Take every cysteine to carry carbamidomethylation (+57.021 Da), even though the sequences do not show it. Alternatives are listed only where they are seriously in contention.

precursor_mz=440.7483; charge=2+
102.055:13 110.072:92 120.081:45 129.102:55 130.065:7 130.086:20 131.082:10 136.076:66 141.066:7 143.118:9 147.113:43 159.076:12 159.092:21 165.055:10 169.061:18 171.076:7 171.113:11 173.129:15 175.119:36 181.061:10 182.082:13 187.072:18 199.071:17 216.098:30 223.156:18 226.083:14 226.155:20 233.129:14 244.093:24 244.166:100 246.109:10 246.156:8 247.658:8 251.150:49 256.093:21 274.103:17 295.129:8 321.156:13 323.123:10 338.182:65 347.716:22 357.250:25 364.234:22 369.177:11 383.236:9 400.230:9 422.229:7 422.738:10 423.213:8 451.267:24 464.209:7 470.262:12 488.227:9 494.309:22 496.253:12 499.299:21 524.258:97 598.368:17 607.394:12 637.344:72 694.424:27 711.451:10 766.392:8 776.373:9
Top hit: [+27.9949]-SASLHLPK (0.90)
Formula: C39H65N11O12 | Monoisotopic mass: 879.4814 Da | Precursor error: +0.7 ppm | Explained intensity: 46% | Cleavages seen: 7 of 7 | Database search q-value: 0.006 | Taxon: Homo sapiens | Residues the ladder does not order: none
Peak labels:
* 147.113 = y1
* 244.166 = y2
* 357.250 = y3
* 494.309 = y4
* 247.658 = y4^2
* 607.394 = y5
* 694.424 = y6
* 347.716 = y6^2
* 383.236 = y7^2
* 187.072 = b2
* 274.103 = b3
* 129.102 = y1-H2O
* 130.086 = y1-NH3
* 226.155 = y2-H2O
* 169.061 = b2-H2O
* 256.093 = b3-H2O
* 369.177 = b4-H2O
* 159.076 = a2
* 246.109 = a3
* 338.182 = int SLH
* 364.234 = int LHL
* 451.267 = int SLHL
* 110.072 = immonium H

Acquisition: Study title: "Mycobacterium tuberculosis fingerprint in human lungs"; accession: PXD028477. Species in the dataset: Homo sapiens and Mycobacterium tuberculosis H37Rv. EBC lyophilised; 35 µg protein in 5% SDS, TCEP/chloroacetamide, S-Trap trypsin digestion; nanoLC C18 50 cm, 60 min gradient, Q Exactive HF-X DDA top12 HCD; Mascot search against human and M. tuberculosis H37Rv. Sample conditions: material: exhaled breath condensate; extract: total protein, trypsin digest. Protease used: trypsin. Spectra from Q Exactive HF-X.